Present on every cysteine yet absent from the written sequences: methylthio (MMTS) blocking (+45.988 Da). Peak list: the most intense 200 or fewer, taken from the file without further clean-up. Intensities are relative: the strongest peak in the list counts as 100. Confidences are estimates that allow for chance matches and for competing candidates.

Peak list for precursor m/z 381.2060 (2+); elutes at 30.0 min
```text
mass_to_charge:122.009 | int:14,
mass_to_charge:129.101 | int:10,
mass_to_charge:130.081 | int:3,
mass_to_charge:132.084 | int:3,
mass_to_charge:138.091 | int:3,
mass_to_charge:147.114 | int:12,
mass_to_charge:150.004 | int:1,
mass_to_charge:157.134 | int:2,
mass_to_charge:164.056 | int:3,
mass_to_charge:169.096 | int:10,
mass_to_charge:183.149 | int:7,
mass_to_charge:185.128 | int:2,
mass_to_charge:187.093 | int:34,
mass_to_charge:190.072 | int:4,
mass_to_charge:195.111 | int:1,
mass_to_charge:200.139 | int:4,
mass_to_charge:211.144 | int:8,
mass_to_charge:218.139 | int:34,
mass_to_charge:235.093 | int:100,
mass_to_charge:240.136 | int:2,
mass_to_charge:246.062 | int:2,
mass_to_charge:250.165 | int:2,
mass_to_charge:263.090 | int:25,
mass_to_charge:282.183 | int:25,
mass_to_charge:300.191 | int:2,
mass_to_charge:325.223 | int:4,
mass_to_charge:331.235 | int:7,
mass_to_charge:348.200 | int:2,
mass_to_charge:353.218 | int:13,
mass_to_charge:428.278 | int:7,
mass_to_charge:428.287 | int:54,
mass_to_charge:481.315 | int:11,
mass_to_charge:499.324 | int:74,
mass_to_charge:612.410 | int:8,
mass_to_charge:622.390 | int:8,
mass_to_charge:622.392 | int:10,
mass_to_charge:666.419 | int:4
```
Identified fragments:
m/z 147.114: y_1 +K
m/z 331.235: y_3 +AI
m/z 499.324: y_5 +PA
m/z 250.165: y_5^2+
m/z 612.410: y_6 +L
m/z 263.090: b_2 +CL
m/z 129.101: y_1-H2O
m/z 122.009: a_1
m/z 235.093: a_2
m/z 157.134: internal AI-CO
m/z 169.096: internal PA
m/z 183.149: internal LP-CO
m/z 185.128: internal AI
m/z 211.144: internal LP
m/z 240.136: internal PAA
m/z 282.183: internal LPA
m/z 353.218: internal LPAA
Likeliest peptide: CLPAAIK
ID confidence: 0.95
Alternative assignments: none
PTMs: only the fixed ones
Calculated monoisotopic mass: 760.3976 Da
Precursor mass error: -0.1 ppm
Intensity explained: 62%
Bonds covered: 4 of 6
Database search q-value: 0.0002
From protein: Serine/threonine-protein phosphatase 4 regulatory subunit 1-like (Ppp4r1, A0AAD8FUC6)
Protein positions: 431-437
Observed mass: 760.397 Da

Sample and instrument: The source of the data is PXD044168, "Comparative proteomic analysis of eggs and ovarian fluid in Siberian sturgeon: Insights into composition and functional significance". Sample source (organism): Acipenser baerii. Cleaved with trypsin. Instrument: Orbitrap Exploris 480.